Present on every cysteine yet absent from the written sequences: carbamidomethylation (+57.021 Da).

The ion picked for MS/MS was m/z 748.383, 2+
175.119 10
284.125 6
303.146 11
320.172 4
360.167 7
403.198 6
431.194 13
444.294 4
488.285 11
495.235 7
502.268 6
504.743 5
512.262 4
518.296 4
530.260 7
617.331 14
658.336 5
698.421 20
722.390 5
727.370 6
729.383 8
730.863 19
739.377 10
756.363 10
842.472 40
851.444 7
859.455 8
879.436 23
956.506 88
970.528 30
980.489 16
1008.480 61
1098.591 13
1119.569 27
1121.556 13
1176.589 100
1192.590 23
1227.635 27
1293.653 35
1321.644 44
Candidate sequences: {"YRGYPIEEIAER": 0.99}
Formula: C67H102N18O21
Calculated monoisotopic mass: 1494.7467 Da
Intensity explained: 69%
Backbone bonds with an ion: 9 of 11
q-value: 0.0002
Observed mass: 1494.751 Da
Marked peaks: y1 (175.119), b2-17 (303.146), b2 (320.172), b3-17 (360.167), y4 (488.285), b8(2+) (504.743), y5 (617.331), y11-17(2+) (658.336), precursor-18(2+) (739.377), a7 (851.444), y7 (859.455), b7 (879.436), y8 (956.506), a8 (980.489), b8 (1008.480), y9 (1119.569), b9 (1121.556), y10 (1176.589), b10 (1192.590), a11 (1293.653), b11 (1321.644)

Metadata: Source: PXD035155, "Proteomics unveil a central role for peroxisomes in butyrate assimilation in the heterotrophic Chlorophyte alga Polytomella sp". Taxon: Polytomella sp. SAG 198.80. The sample: strain: SAG 198.80; material: cells; medium: HBP medium with butyrate (1 gC/L); time: exponential growth phase. Cleavage enzyme: trypsin. Instrument used: Q Exactive HF.